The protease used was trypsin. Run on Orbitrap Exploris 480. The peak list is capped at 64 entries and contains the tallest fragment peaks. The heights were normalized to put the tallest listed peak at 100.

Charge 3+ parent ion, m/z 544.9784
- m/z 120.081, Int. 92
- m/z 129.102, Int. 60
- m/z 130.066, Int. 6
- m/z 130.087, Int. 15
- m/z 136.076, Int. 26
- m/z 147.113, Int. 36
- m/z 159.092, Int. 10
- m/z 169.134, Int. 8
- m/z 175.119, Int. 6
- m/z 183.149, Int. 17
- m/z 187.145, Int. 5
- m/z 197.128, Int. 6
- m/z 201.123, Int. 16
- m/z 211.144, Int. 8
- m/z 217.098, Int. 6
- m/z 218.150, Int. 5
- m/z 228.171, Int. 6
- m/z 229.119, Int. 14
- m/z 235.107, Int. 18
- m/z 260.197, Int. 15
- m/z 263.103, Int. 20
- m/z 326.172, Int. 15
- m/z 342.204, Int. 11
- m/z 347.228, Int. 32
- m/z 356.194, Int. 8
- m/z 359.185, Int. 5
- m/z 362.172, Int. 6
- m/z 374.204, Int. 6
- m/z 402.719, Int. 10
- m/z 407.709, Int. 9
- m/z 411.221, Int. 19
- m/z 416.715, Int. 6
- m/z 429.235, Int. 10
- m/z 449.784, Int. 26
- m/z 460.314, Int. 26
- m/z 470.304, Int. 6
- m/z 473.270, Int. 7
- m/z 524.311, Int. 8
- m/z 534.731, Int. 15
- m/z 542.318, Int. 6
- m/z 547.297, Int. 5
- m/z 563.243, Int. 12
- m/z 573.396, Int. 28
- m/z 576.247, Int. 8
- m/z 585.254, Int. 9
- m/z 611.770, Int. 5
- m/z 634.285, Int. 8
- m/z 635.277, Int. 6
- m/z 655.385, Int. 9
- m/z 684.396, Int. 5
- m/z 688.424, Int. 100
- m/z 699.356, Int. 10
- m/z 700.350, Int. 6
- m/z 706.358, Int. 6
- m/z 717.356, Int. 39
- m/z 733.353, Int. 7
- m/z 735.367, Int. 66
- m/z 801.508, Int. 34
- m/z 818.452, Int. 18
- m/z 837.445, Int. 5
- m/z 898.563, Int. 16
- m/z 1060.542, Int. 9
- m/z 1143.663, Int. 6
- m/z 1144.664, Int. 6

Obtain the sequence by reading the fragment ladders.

The neutral mass calculated from the precursor m/z 544.9784 and charge 3+ is 1631.913 Da.

Here is the y series, read from the C-terminus and starting from water plus a proton (19.018):
y1 147.113: +128.095 = K
y2 260.197: +113.084 = L/I
y3 347.228: +87.031 = S
y4 460.314: +113.086 = L/I
y5 573.396: +113.082 = L/I
y6 688.424: +115.028 = D
y7 801.508: +113.084 = L/I
y8 898.563: +97.055 = P
y 1143.663: +245.100 = perhaps M + N (order unknown)
The whole peptide (MH+) lies 489.26 above the last y ion, matching a gap, not read here

b-ion series, N-terminus onward, starting at 1.007 (a proton):
b2 263.103: +262.096 = perhaps D + F, or M + M (order unknown)
b3 362.172: +99.069 = V
b 735.367: +373.195 = a gap, not read here
b 1060.542: +325.175 = a gap, not read here

b 362.172 plus y 1143.663 differs from the neutral mass plus two protons by 128.09 = K

Reading, N- to C-terminus: <gap 262.096>VK<gap 245.100>PLDLLSLK (unresolved stretches are given as masses). L is written for L/I.

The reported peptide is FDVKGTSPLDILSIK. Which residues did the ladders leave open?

The gap of 262.096 is FD, calculated 262.095.
The gap of 245.100 is GTS, calculated 245.101.
The whole peptide comes to 1631.913 Da, against 1631.913 measured.

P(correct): 99%
Fragment annotation: immonium F (120.081); y1-H2O (129.102); y1-NH3 (130.087); y1 (147.113); int(PL-CO) (183.149); int(LS) (201.123); int(PL) (211.144); int(VK) (228.171); int(LD) (229.119); a2 (235.107); y2 (260.197); b2 (263.103); int(PLD) (326.172); int(LDI) (342.204); y3 (347.228); b7-H2O^2+ (359.185); b3 (362.172); int(KGTS) (374.204); b8-H2O^2+ (407.709); b8^2+ (416.715); int(DILS) (429.235); y8^2+ (449.784); y4 (460.314); y5 (573.396); y6 (688.424); b7-H2O (717.356); b7 (735.367); y7 (801.508); y8 (898.563); b10 (1060.542); y11 (1143.663); y11 M+1 (1144.664)